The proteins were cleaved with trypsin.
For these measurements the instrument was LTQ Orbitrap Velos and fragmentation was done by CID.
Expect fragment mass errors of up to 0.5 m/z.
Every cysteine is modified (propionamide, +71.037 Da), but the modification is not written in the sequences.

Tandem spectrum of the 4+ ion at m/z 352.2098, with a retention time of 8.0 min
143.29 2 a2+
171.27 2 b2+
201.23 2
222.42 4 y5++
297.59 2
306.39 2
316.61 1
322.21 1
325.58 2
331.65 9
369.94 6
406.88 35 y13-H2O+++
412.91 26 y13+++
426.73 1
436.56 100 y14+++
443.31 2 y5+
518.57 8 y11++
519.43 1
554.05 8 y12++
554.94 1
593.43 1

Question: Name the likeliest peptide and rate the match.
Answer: VAEAPAKKPAPAAGK, very high

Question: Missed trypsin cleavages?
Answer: 1 skipped, after K7.

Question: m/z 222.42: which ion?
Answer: The signal at m/z 222.42 is annotated y5++: the last 5 residues (PAAGK), charge 2+.